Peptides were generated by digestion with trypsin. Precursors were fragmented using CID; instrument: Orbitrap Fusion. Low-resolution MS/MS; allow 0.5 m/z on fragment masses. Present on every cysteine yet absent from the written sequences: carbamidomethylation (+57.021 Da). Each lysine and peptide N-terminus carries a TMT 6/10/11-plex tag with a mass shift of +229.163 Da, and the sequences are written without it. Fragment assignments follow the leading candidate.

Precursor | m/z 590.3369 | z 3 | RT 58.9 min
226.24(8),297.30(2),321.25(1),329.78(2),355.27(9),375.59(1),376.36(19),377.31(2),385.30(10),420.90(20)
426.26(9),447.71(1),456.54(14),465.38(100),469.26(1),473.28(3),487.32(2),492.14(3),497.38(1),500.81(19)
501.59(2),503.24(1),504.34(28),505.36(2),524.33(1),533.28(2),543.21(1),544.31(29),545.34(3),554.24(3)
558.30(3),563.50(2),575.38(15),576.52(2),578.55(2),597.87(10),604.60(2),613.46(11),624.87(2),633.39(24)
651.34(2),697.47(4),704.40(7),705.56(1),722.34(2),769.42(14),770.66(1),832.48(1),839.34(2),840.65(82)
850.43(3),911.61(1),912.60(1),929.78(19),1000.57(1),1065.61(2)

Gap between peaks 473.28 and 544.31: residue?
Gap: 71.03 | Match: alanine (A) | Residue mass: 71.04

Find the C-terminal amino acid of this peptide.
Residue: lysine (K).

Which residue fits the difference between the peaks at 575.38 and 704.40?
Peak-to-peak difference 129.02; matches glutamate (E), residue mass 129.04.

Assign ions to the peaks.
376.36	y1
377.31	y1 isotope
385.30	b6++
420.90	b7++
465.38	y6++
473.28	b3
500.81	y7++
504.34	y2
505.36	y2 isotope
533.28	b9++
544.31	b4
545.34	b4 isotope
558.30	y3-NH3
575.38	y3
576.52	y3 isotope
597.87	b10++
613.46	y9++
633.39	b11++
697.47	b12++
704.40	y4
705.56	y4 isotope
769.42	b6
840.65	b7
1000.57	y7
1065.61	b9

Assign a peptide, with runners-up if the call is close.
TAAAPQAPQEAQK, 99%

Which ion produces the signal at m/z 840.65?
Identity of m/z 840.65: b7 - the first 7 residues (TAAAPQA), charge 1+.

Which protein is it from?
Reticulon domain-containing protein (PAPYR_5710, A0ABQ8UGZ4), residues 5 to 17.

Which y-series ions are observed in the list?
y1, y2, y3, y4, y6, y7 and y9.

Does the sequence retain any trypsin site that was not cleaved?
Missed sites: 0.